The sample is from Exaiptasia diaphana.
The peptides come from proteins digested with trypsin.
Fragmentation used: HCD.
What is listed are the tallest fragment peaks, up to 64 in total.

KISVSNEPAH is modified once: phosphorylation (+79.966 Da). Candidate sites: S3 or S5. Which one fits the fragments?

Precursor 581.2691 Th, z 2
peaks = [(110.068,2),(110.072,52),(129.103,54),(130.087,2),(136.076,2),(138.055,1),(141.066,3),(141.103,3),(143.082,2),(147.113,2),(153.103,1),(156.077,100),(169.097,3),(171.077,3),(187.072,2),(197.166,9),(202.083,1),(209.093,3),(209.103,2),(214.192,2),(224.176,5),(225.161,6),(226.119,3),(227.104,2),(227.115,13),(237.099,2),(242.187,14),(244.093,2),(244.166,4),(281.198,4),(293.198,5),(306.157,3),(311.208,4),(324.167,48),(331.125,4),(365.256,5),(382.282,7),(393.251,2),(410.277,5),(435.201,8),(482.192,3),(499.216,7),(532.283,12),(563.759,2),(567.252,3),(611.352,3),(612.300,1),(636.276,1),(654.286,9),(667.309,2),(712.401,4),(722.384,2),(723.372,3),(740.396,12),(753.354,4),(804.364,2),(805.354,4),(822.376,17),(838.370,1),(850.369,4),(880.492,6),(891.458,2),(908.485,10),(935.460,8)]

Evidence: y6 at 654.286 and y7 at 753.354. Fits S3. Does not fit S5. The position is S3, as in KIS[+79.9663]VSNEPAH.

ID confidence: 99%
Fragment assignments: 156.077 [y1], 110.072 [imm H], 324.167 [y3], 822.376 [y8-H3PO4], 242.187 [b2], 227.115 [y2], 532.283 [prec-H3PO4 2+], 740.396 [b7-H3PO4], 908.485 [b9-H3PO4], 654.286 [y6], 935.460 [y9-H3PO4], 435.201 [y4-H2O], 225.161 [b2-NH3], 410.277 [b4-H3PO4], 224.176 [b2-H2O], 331.125 [internal SNE], 311.208 [b3-H3PO4], 753.354 [y7], 567.252 [y5], 209.093 [internal EP-H2O], 169.097 [internal PA], 306.157 [y3-H2O], 141.103 [internal PA-CO], 611.352 [b6-H3PO4], 209.103 [y2-H2O], 214.192 [a2], 227.104 [internal EP], 244.093 [internal NE], 202.083 [internal SN], 636.276 [y6-H2O], 838.370 [b7]